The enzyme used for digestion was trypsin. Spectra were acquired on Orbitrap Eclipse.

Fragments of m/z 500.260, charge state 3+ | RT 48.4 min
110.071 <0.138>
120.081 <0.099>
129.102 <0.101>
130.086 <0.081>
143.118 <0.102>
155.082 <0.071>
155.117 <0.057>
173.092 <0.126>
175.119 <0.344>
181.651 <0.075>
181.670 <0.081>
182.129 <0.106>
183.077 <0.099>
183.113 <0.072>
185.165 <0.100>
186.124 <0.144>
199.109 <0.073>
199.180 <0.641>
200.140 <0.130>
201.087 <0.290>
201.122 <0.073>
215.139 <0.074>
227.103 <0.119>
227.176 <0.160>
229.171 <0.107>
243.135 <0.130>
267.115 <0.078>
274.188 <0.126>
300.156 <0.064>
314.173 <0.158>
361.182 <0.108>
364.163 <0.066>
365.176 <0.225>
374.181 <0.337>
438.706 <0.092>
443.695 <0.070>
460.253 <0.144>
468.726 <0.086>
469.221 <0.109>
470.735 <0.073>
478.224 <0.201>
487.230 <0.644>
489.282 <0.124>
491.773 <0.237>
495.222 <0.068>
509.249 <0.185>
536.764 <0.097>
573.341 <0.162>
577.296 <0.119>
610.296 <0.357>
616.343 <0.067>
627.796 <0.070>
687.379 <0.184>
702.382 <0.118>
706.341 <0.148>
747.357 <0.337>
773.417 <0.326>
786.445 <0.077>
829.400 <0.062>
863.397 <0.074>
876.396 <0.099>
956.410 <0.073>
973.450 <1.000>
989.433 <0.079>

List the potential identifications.
IIEAVPEHTGGGYR, probability 99%

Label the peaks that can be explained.
Imm-H at 110.071, int(EA-CO) at 173.092, y1 at 175.119, int(EA-H2O) at 183.077, int(PE-CO) at 199.109, a2 at 199.180, int(EA) at 201.087, int(IE-CO) at 215.139, int(PE) at 227.103, b2 at 227.176, int(IE) at 243.135, int(EAV) at 300.156, int(IEA) at 314.173, int(PEH) at 364.163, y7-H2O++ at 365.176, y7++ at 374.181, y8++ at 438.706, y9-H2O++ at 478.224, y9++ at 487.230, y5 at 509.249, y10++ at 536.764, y6 at 610.296, y12-H2O++ at 627.796, y7 at 747.357, y8 at 876.396, y9 at 973.450
Probably mixed in: QVAELVADR [z=2] - y3 at 361.182, y4 at 460.253, y5 at 573.341, y6 at 702.382, y7 at 773.417